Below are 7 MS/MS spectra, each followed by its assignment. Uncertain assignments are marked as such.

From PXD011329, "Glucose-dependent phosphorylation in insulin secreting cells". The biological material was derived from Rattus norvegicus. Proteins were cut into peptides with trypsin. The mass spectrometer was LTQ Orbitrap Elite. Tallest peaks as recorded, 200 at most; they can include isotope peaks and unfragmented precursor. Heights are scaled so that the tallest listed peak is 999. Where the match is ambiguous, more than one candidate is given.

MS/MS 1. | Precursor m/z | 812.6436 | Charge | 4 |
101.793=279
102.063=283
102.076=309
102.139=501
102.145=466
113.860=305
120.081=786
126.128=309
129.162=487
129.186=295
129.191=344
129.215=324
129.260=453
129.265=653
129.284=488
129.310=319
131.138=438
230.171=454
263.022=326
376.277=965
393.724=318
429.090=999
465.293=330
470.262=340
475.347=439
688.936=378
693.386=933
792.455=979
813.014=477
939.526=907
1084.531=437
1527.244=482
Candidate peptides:
1) [TMT6plex]-YSNVVFLEVDVDDC[Carbamidomethyl]QDVAADC[Carbamidomethyl]EVK[TMT6plex] (60%)
Peak assignments:
* 120.08 = immonium F
* 126.13 = reporter
* 131.14 = reporter
* 230.17 = intact tag
* 376.28 = y1
* 475.35 = y2
* 693.39 = b4
* 792.46 = b5
* 939.53 = b6

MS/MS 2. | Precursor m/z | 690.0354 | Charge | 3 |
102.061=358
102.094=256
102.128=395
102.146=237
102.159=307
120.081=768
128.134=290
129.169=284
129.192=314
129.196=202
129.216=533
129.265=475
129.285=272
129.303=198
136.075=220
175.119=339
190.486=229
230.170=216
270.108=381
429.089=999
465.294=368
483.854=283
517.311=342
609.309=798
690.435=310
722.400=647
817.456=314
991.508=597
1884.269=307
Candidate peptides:
1) [TMT6plex]-TYDLPGDFLTQALTQR (90%)
Theoretical neutral mass: 2067.0840 Da
Peak assignments:
* 120.08 = immonium F
* 128.13 = reporter
* 136.08 = immonium Y
* 175.12 = y1
* 230.17 = intact tag
* 270.11 = int PGD
* 517.31 = y4
* 609.31 = b3
* 722.40 = b4
* 817.46 = y7
* 991.51 = b7

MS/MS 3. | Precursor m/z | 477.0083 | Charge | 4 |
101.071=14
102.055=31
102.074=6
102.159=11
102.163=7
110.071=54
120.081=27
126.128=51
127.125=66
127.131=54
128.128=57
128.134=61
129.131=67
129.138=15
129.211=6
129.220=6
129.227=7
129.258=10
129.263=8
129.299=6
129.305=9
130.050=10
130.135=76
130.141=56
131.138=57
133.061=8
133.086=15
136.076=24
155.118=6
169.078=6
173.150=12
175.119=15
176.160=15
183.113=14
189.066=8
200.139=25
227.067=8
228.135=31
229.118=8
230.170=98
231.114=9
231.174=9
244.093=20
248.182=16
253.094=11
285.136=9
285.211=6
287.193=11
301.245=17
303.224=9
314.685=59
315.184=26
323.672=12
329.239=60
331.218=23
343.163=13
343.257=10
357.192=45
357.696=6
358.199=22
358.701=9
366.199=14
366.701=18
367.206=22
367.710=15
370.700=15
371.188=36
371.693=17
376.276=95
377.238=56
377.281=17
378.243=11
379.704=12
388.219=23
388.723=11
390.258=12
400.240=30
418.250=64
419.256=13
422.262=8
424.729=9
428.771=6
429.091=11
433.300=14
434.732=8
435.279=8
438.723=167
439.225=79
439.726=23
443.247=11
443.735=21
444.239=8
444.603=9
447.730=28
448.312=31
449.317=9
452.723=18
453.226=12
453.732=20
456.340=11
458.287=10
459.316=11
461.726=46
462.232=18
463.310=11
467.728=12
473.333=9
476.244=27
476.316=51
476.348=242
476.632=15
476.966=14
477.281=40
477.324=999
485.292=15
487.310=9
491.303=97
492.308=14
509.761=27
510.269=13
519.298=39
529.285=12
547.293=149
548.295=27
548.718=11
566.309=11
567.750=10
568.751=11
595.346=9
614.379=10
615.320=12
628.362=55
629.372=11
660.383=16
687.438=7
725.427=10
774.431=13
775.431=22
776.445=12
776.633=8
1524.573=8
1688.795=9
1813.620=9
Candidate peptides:
1) [TMT6plex]-TSELNLDQFHDK[TMT6plex] (99%)
Theoretical neutral mass: 1904.0045 Da
Peak assignments:
* 101.07 = immonium Q
* 102.06 = immonium E
* 110.07 = immonium H
* 120.08 = immonium F
* 126.13 = reporter
* 127.13 = reporter
* 127.13 = reporter
* 128.13 = reporter
* 128.13 = reporter
* 129.13 = reporter
* 129.14 = reporter
* 130.14 = reporter
* 130.14 = reporter
* 131.14 = reporter
* 230.17 = intact tag
* 231.17 = intact tag isotope
* 303.22 = a1
* 314.69 = y3++
* 315.18 = y3++ isotope
* 331.22 = b1
* 343.16 = int NLD
* 376.28 = y1
* 377.28 = y1 isotope
* 379.70 = y4-NH3++
* 388.22 = y4++
* 388.72 = y4++ isotope
* 390.26 = a2
* 400.24 = b2-H2O
* 418.25 = b2
* 419.26 = b2 isotope
* 443.25 = y5-H2O++
* 443.74 = y5-NH3++
* 444.24 = y5-NH3++ isotope
* 491.30 = y2
* 492.31 = y2 isotope
* 509.76 = y6++
* 519.30 = a3
* 529.29 = b3-H2O
* 547.29 = b3
* 548.30 = b3 isotope
* 566.31 = y7++
* 628.36 = y3
* 660.38 = b4
* 775.43 = y4

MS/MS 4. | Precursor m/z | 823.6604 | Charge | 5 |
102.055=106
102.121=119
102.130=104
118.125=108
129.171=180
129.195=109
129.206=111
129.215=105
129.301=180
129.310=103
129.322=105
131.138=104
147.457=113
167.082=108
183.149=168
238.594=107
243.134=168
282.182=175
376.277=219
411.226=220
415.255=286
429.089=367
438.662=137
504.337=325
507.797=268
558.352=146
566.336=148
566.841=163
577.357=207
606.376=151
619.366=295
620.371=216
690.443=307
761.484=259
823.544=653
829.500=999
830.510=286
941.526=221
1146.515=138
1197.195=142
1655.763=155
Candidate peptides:
1) [TMT6plex]-YIAIASTTVETAEPEK[TMT6plex]EVEPALELLEPIDQK[TMT6plex] (60%)
Peak assignments:
* 102.06 = immonium E
* 131.14 = reporter
* 243.13 = int LE
* 282.18 = int PAL
* 376.28 = y1
* 411.23 = int EPAL
* 415.26 = y5++
* 504.34 = y2
* 577.36 = b3
* 619.37 = y3
* 620.37 = y3 isotope
* 690.44 = b4
* 761.48 = b5
* 829.50 = y5
* 830.51 = y5 isotope
* 941.53 = y6-NH3

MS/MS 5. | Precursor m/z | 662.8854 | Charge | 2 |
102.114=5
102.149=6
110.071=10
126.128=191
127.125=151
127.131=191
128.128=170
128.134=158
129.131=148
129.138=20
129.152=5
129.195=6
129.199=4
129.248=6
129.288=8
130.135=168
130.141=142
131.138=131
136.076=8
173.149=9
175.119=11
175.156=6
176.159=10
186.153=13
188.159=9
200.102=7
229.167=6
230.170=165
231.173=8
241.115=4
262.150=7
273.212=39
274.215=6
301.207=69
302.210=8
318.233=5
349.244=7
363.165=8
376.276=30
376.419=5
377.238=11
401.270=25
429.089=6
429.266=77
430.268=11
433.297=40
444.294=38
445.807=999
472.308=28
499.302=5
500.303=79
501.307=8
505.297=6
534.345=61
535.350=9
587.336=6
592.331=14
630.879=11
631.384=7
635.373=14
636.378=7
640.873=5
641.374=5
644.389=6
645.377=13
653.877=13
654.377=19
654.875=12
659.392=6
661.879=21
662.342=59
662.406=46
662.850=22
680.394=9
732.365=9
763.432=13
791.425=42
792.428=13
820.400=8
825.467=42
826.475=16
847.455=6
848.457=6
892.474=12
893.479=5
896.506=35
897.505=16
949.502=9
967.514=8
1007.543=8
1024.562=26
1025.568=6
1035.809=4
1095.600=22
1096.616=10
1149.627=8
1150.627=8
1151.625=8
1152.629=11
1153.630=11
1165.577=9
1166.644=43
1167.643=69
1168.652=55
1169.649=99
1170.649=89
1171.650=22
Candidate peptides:
1) [TMT6plex]-AQAYQTGK[TMT6plex] (99%)
Theoretical neutral mass: 1323.7552 Da
Peak assignments:
* 126.13 = reporter
* 127.13 = reporter
* 127.13 = reporter
* 128.13 = reporter
* 128.13 = reporter
* 129.13 = reporter
* 129.14 = reporter
* 130.14 = reporter
* 130.14 = reporter
* 131.14 = reporter
* 136.08 = immonium Y
* 230.17 = intact tag
* 231.17 = intact tag isotope
* 273.21 = a1
* 274.22 = a1 isotope
* 301.21 = b1
* 302.21 = b1 isotope
* 363.17 = int QAY
* 376.28 = y1
* 401.27 = a2
* 429.27 = b2
* 430.27 = b2 isotope
* 433.30 = y2
* 472.31 = a3
* 500.30 = b3
* 501.31 = b3 isotope
* 534.35 = y3
* 535.35 = y3 isotope
* 644.39 = y4-H2O
* 645.38 = y4-NH3
* 653.88 = precursor-H2O++
* 654.38 = precursor-NH3++
* 654.88 = precursor-NH3++ isotope
* 763.43 = a5
* 791.43 = b5
* 792.43 = b5 isotope
* 825.47 = y5
* 826.48 = y5 isotope
* 892.47 = b6
* 893.48 = b6 isotope
* 896.51 = y6
* 897.51 = y6 isotope
* 949.50 = b7
* 1007.54 = y7-NH3
* 1024.56 = y7
* 1025.57 = y7 isotope

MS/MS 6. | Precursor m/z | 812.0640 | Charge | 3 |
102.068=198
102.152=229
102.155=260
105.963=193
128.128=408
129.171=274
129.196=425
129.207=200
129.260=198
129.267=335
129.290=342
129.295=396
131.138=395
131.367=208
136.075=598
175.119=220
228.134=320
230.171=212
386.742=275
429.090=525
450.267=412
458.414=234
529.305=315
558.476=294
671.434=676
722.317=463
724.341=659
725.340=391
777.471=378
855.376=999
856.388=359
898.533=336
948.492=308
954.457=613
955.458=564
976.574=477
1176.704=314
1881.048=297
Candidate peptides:
1) [TMT6plex]-YESDMVIGGYAALINLC[Carbamidomethyl]C[Carbamidomethyl]R (90%)
Theoretical neutral mass: 2433.1694 Da
Peak assignments:
* 128.13 = reporter
* 131.14 = reporter
* 136.08 = immonium Y
* 175.12 = y1
* 230.17 = intact tag
* 722.32 = y5
* 724.34 = b4
* 725.34 = b4 isotope
* 855.38 = b5
* 948.49 = y7
* 954.46 = b6
* 955.46 = b6 isotope

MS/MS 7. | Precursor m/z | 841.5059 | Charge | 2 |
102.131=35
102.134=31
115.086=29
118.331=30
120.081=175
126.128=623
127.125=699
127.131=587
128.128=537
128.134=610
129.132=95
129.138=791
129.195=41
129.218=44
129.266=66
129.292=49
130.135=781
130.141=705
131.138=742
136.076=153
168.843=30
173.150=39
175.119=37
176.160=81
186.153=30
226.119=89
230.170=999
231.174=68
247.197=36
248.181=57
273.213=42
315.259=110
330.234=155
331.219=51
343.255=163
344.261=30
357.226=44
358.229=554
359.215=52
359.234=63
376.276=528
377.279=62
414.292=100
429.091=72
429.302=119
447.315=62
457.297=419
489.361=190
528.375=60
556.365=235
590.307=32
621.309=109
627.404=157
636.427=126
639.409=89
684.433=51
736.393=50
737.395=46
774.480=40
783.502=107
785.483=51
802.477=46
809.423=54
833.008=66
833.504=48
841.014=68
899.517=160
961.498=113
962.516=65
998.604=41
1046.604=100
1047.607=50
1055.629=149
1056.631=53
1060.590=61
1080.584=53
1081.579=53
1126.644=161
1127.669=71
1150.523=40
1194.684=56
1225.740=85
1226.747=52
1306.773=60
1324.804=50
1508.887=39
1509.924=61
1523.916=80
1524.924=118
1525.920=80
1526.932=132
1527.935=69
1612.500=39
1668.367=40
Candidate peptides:
1) [TMT6plex]-QVVAGTNFFIK[TMT6plex] (99%)
Theoretical neutral mass: 1680.9969 Da
Peak assignments:
* 120.08 = immonium F
* 126.13 = reporter
* 127.13 = reporter
* 127.13 = reporter
* 128.13 = reporter
* 128.13 = reporter
* 129.13 = reporter
* 129.14 = reporter
* 130.14 = reporter
* 130.14 = reporter
* 131.14 = reporter
* 230.17 = intact tag
* 231.17 = intact tag isotope
* 330.23 = a1
* 358.23 = b1
* 359.23 = b1 isotope
* 376.28 = y1
* 377.28 = y1 isotope
* 429.30 = a2
* 457.30 = b2
* 489.36 = y2
* 528.38 = a3
* 556.37 = b3
* 627.40 = b4
* 636.43 = y3
* 684.43 = b5
* 783.50 = y4
* 785.48 = b6
* 833.01 = precursor-NH3++
* 833.50 = precursor-NH3++ isotope
* 899.52 = b7
* 998.60 = y6
* 1046.60 = b8
* 1047.61 = b8 isotope
* 1055.63 = y7
* 1056.63 = y7 isotope
* 1126.64 = y8
* 1225.74 = y9
* 1226.75 = y9 isotope
* 1306.77 = y10-H2O
* 1324.80 = y10